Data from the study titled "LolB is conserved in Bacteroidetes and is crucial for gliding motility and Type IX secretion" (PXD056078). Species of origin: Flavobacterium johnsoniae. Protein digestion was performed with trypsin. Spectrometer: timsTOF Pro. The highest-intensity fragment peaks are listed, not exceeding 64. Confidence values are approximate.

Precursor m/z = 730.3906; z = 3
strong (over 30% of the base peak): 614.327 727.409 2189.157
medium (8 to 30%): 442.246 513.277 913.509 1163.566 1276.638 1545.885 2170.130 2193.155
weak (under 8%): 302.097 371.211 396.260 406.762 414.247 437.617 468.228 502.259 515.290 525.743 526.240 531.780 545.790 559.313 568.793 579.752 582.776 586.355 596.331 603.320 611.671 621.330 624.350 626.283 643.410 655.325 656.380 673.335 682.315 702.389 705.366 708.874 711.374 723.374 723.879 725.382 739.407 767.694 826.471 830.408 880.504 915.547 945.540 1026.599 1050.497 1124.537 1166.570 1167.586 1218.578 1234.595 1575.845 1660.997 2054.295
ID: DDAQTIYKDLLSVLTAASHK
Confidence in the match: 99%
Alternatives: -
Molecular formula: C96H157N25O33 | Calculated mass: 2188.1376 Da | Mass error: +5.7 ppm | Matched intensity: 62% | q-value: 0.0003 | Protein: RagB/SusD domain protein (Fjoh_0404, A5FMX2) | Residues: 169-188 | Organism: Flavobacterium johnsoniae | Order not fixed by the main ion series: D1-A3, T5-I6, Y7-K8, S18-K20
Marked peaks:
ion	m/z
y3	371.211
y4	442.246
y5	513.277
y6	614.327
y7	727.409
y8	826.471
y9	913.509
y10	1026.599
y14	1545.885
y16 2+	880.504
b3	302.097
b8 2+	468.228
b9 2+	525.743
b10	1163.566
b11	1276.638
b14	1575.845
b6-H2O	626.283
b12-H2O 2+	673.335
b13-NH3 2+	723.374
p	2189.157